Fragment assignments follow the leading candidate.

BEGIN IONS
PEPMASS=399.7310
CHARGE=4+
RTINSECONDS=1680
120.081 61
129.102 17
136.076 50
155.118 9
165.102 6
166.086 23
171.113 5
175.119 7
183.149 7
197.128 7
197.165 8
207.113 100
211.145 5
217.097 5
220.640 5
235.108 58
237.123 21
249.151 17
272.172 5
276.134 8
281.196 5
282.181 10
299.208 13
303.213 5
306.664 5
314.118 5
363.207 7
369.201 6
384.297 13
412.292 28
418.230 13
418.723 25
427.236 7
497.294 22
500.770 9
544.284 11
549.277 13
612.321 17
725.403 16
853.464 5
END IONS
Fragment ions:
120.081: immonium F
129.102: y1-H2O+
171.113: internal VA
207.113: internal SF-CO
211.145: b2-NH3+
217.097: internal SF-H2O
220.640: y3++
235.108: internal SF
249.151: y4++
276.134: internal FQ
281.196: b3-H2O+
282.181: b3-NH3+
299.208: b3+
303.213: y2+
306.664: y5++
363.207: y6++
384.297: a4+
412.292: b4+
418.230: y7-H2O++
418.723: y7-NH3++
427.236: y7++
497.294: y4+
500.770: y8++
544.284: y9++
612.321: y5+
725.403: y6+
853.464: y7+
Candidates:
1. KVALPSFQLDGHRK | 99%
Calculated monoisotopic mass: 1594.8944 Da
Error: +0.3 ppm
Explained intensity: 75%
Bonds covered: 10 of 13
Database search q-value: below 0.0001
Protein match: Patatin-like phospholipase family protein (MXAN_4295, Q1D4F3)

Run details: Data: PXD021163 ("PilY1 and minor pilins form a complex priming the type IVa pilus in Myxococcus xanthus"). The sample material stems from Myxococcus xanthus DK 1622. Sample conditions: strain: DK1622 derivative. The proteins had been digested by trypsin. Source instrument: Q Exactive.